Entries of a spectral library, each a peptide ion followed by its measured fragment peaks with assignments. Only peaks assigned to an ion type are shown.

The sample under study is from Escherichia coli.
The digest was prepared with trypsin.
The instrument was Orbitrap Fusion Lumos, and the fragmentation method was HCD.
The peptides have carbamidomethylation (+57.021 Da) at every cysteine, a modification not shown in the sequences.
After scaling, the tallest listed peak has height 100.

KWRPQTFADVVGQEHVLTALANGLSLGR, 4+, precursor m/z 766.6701
345.226 9 <y3>
432.258 52 <y4>
472.760 9 <b7++>
545.342 14 <y5>
565.792 31 <b9++>
593.971 25 <b15+++>
594.306 37 <b15+++ 13C>
602.364 45 <y6>
615.327 21 <b10++>
626.994 33 <b16+++>
664.689 18 <b17+++>
664.862 19 <b11++>
665.361 30 <b11++ 13C>
698.370 12 <b18+++>
698.706 19 <b18+++ 13C>
716.408 67 <y7>
722.051 19 <b19+++>
759.746 16 <b20+++>
760.080 28 <b20+++ 13C>
762.168 19 <precursor-H2O++++>
762.416 66 <precursor-NH3++++>
762.666 100 <precursor-NH3++++ 13C>
783.426 15 <b21+++>
787.445 61 <y8>
821.924 14 <b14++>
840.447 17 <b23+++>
868.479 21 <y17++>
890.452 9 <b15++>
900.529 22 <y9>
918.013 22 <y18++>
939.988 9 <b16++>
967.546 8 <y19++>
971.566 14 <y10>
979.192 19 <y27+++>
996.531 9 <b17++>
1025.059 10 <y20++>
1038.048 9 <b18-H2O++>
1047.054 11 <b18++>
1060.577 10 <y21++>
1061.079 16 <y21++ 13C>
1072.614 28 <y11>
1073.564 11 <b19-H2O++>
1074.067 21 <b19-NH3++>
1082.572 52 <b19++>
1130.578 10 <b9>
1139.113 27 <b20++>
1174.633 21 <b21++>
1185.698 41 <y12>
1284.769 9 <y13>
How sure: almost certain